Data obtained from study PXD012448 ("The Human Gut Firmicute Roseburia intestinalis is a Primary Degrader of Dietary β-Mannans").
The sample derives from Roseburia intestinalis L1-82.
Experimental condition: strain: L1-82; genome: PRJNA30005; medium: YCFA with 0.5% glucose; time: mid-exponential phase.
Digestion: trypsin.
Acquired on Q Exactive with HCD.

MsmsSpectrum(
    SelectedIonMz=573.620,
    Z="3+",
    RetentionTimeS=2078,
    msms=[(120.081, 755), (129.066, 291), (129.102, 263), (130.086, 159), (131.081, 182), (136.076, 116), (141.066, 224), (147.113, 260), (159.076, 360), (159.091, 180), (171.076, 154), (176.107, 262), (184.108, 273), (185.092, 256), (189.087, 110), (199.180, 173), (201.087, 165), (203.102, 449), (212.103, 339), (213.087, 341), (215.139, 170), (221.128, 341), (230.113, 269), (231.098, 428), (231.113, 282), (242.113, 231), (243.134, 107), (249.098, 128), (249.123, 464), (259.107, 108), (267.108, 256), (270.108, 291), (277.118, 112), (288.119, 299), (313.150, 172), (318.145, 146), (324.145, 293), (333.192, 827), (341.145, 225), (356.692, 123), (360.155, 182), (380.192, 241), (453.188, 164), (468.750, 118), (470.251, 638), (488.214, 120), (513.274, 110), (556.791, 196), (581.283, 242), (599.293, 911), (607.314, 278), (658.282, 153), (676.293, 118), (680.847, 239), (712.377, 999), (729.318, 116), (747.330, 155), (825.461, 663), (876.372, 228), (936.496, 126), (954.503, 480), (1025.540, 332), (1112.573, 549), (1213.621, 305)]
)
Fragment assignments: 712.377: y5 | 599.293: y4 | 333.192: y2 | 120.081: imm(F) | 825.461: y6 | 470.251: y3 | 1112.573: y9 | 954.503: y7 | 249.123: int(FT) | 203.102: int(TE-CO) | 231.098: int(TE) | 159.076: int(GT) | 213.087: int(TE-H2O) | 221.128: int(FT-CO) | 212.103: b3-H2O | 1025.540: y8 | 1213.621: y10 | 288.119: int(GTE) | 324.145: int(HW) | 129.066: b2 | 270.108: int(GTE-H2O) | 231.113: int(FT-H2O) | 607.314: y10++ | 230.113: b3 | 129.102: y1-H2O | 147.113: y1 | 267.108: int(EH) | 581.283: y4-H2O | 380.192: int(IEH) | 680.847: y11++ | 876.372: b9-H2O | 341.145: b4-H2O | 141.066: int(GT-H2O) | 556.791: y9++ | 131.081: int(GT-CO) | 159.091: imm(W) | 215.139: int(EL-CO) | 201.087: int(AE) | 453.188: int(EHW) | 130.086: y1-NH3 | 747.330: b8-H2O | 171.076: int(TS-H2O) | 249.098: int(EH-H2O) | 936.496: y7-H2O | 356.692: y5++ | 488.214: b5-H2O | 676.293: b7-H2O | 468.750: y7-H2O++ | 277.118: int(EF) | 189.087: int(TS) | 513.274: y8++ | 259.107: int(EF-H2O) | 243.134: int(EL)
Peptide candidates:
1) AGTEFTSAELIEHWK: 99%
PTMs: none; Formula: C78H115N19O25; Theoretical neutral mass: 1717.8312 Da; Matched intensity: 89%; Cleavages seen: 13 of 14; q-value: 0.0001; Measured neutral mass: 1717.838 Da